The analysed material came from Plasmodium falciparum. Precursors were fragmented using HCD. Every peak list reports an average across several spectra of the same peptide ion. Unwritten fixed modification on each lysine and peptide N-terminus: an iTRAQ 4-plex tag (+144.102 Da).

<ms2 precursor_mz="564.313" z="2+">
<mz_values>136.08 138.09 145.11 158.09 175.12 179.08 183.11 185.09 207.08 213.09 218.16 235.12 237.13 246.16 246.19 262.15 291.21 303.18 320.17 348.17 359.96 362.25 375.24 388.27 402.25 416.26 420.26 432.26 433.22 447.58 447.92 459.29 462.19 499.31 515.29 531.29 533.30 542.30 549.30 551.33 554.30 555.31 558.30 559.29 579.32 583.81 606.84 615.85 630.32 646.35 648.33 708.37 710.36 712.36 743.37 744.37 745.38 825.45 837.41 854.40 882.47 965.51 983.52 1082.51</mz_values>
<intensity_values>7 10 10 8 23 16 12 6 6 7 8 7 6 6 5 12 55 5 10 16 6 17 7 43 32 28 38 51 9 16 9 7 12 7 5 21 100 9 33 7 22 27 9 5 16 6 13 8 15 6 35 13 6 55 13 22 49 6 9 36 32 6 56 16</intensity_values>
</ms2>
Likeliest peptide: TGIYEEK (near certain, 99%)
Modified residues: only the fixed ones | Calculated mass: 1126.6114 Da | Share of listed intensity explained: 39% | Residues the ladder does not order: none
Explained peaks:
| m/z | ion |
|---|---|
| 136.08 | imm. Y |
| 145.11 | intact tag |
| 218.16 | a1 |
| 246.16 | b1 |
| 291.21 | y1 |
| 303.18 | b2 |
| 388.27 | a3 |
| 402.25 | y2-H2O |
| 416.26 | b3 |
| 420.26 | y2 |
| 433.22 | y6-NH3^2 |
| 531.29 | y3-H2O |
| 549.30 | y3 |
| 551.33 | a4 |
| 555.31 | p-H2O^2 |
| 579.32 | b4 |
| 708.37 | b5 |
| 712.36 | y4 |
| 825.45 | y5 |
| 837.41 | b6 |
| 882.47 | y6 |